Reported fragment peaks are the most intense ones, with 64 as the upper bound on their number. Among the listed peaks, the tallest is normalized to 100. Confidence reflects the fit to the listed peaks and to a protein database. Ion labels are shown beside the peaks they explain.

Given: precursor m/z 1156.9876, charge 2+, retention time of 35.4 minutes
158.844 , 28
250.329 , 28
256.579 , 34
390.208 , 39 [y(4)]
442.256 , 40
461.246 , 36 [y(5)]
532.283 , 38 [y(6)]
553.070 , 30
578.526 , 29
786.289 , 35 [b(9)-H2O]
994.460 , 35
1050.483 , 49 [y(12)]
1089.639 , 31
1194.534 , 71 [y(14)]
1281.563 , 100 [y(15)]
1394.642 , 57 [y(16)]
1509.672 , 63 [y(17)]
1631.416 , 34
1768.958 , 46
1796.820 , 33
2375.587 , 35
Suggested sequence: EGGGESGETDLSGSGESSASAAASGR - strong, 90%
Elemental formula: C87H141N29O45; Calculated mass: 2311.9636 Da; Protein: Family with sequence similarity 114 member A1 (FAM114A1, A0A671TJG7); Position in protein: 180-205

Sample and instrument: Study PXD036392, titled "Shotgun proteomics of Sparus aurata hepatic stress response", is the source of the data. Source organism: Sparus aurata. The sample: material: liver; trial: overcrowding; time: 54 days. Protein cleavage by trypsin. Data acquired on Q Exactive.